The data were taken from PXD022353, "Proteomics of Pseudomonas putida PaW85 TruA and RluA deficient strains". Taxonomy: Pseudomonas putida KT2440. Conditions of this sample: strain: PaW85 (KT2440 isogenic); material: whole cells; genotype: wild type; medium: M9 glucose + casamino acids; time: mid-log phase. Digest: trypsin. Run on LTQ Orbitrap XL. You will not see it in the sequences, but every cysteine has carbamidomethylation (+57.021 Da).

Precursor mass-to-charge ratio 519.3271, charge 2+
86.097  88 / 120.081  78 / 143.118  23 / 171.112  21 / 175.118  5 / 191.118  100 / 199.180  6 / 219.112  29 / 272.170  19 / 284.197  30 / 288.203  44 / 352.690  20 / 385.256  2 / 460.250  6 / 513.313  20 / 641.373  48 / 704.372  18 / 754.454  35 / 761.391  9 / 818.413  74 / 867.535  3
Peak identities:
86.097 → immonium L/I
641.373 → y5
754.454 → y6
284.197 → b3
143.118 → a2
171.112 → b2
513.313 → y4
272.170 → y2
175.118 → y1
867.535 → y7
385.256 → y3
Leading candidate: GLLLQQLPR 99%
Modifications: none; Chemical formula: C47H84N14O12; Calculated mass: 1036.6393 Da; Precursor error: +0.3 ppm; Matched intensity: 43%; Backbone bonds with an ion: 7 of 8; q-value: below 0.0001; Order not fixed by the main ion series: G1-L2
Likely interfering peptide: AFGGPFGDIR, charge 2, m/z 518.76; its peaks: b2 219.112, y2 288.203, y4 460.250, y6 704.372, y7 761.391, y8 818.413